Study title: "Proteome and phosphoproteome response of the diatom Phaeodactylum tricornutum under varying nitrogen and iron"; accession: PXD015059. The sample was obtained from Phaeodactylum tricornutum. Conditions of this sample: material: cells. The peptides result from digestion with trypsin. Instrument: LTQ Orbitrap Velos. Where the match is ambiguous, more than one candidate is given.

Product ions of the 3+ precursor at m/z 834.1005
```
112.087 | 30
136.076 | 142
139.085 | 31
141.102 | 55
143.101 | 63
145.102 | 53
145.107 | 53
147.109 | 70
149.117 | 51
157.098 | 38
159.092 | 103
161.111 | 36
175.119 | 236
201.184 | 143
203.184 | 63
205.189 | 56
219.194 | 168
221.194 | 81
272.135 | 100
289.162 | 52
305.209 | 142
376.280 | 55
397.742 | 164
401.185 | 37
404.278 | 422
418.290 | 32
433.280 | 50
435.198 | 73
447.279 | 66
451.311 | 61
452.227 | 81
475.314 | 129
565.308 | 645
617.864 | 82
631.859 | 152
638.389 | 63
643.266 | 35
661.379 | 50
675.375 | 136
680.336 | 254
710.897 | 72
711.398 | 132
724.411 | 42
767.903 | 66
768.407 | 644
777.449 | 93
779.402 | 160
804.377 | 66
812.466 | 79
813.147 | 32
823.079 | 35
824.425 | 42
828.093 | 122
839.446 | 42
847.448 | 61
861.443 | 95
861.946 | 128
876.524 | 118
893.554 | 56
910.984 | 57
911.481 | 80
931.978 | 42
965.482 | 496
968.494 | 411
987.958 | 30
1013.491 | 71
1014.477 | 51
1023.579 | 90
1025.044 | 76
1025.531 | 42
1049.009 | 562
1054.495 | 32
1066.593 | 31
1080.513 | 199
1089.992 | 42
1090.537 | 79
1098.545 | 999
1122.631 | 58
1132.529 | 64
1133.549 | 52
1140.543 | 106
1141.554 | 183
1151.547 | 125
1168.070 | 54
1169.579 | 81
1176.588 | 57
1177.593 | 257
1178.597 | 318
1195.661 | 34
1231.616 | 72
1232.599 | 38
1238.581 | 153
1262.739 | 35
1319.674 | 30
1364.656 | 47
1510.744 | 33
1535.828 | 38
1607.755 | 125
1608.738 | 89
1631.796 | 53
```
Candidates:
1) [+304.2054]-VAYRVPGSQSADWVDIYNR, very strong, 99%
Modified residues: an iTRAQ 8-plex tag on the N-terminus; Calculated mass: 2499.2813 Da; Mass error: -0.7 ppm; Cleavages seen: 15 of 18; Species: Phaeodactylum tricornutum; Order not shown by the fragments: P6-Q9
Fragment ions: y1 175.12 | y2 289.16 | y3 452.23 | y4 565.31 | y5 680.34 | y6 779.40 | y7 965.48 | y8 1080.51 | y9 1151.55 | y10 1238.58 | y14 1607.76 | y14++ 804.38 | y16++ 931.98 | y17++ 1013.49 | y18++ 1049.01 | b1 404.28 | b2 475.31 | b3 638.39 | b4++ 397.74 | b5 893.55 | b5++ 447.28 | b9 1262.74 | b9++ 631.86 | b10++ 675.38 | b11++ 710.90 | b12 1535.83 | b12++ 768.41 | b13++ 861.44 | b14++ 910.98 | b15++ 968.49 | b16++ 1025.04 | y2-NH3 272.14 | y3-NH3 435.20 | y9-H2O 1133.55 | b4-NH3 777.45 | b5-NH3 876.52 | a1 376.28 | prec-H2O+++ 828.09 | DWV internal 401.19 | immonium R-NH3 112.09 | immonium Y 136.08 | immonium W 159.09 | b13++ isotope 861.95 | b14++ isotope 911.48